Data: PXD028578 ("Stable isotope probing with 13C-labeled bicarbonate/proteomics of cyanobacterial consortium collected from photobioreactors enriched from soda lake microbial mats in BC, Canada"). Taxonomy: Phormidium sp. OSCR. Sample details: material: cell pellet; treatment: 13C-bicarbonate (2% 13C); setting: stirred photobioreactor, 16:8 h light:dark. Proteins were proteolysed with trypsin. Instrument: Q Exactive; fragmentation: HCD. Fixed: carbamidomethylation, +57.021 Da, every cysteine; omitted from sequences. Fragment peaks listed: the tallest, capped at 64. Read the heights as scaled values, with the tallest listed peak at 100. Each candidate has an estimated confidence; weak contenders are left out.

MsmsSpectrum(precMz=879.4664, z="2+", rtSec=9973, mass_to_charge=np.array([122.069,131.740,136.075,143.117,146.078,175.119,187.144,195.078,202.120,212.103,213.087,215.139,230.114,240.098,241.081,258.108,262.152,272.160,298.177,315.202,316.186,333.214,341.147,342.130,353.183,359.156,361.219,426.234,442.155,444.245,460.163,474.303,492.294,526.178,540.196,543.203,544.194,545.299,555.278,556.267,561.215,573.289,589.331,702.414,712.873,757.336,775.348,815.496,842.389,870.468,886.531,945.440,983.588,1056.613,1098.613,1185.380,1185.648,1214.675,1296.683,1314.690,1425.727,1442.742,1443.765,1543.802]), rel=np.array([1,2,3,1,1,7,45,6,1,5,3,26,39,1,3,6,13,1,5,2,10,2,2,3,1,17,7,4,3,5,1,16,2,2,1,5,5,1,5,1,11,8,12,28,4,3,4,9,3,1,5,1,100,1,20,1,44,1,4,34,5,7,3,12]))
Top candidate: TITQESDPAILDLVSR (near certain, 99%)
Modified residues: none; Elemental formula: C75H128N20O28; Theoretical neutral mass: 1756.9207 Da; Error: -1.4 ppm; Cleavages seen: 14 of 15; Order not shown by the fragments: T1-I2
Fragment assignments:
* 175.119 = y1
* 187.144 = a2
* 202.120 = int TQ-CO
* 212.103 = int TQ-H2O
* 213.087 = int DP
* 215.139 = b2
* 230.114 = int TQ
* 240.098 = int QE-H2O
* 258.108 = int QE
* 262.152 = y2
* 298.177 = b3-H2O
* 316.186 = b3
* 341.147 = int TQE-H2O
* 359.156 = int TQE
* 361.219 = y3
* 426.234 = b4-H2O
* 444.245 = b4
* 474.303 = y4
* 492.294 = y9++
* 555.278 = b5-H2O
* 556.267 = b5-NH3
* 573.289 = b5
* 589.331 = y5
* 702.414 = y6
* 712.873 = y13-H2O++
* 757.336 = b7-H2O
* 775.348 = b7
* 815.496 = y7
* 870.468 = precursor-H2O++
* 886.531 = y8
* 983.588 = y9
* 1098.613 = y10
* 1185.648 = y11
* 1296.683 = y12-H2O
* 1314.690 = y12
* 1425.727 = y13-NH3
* 1442.742 = y13
* 1543.802 = y14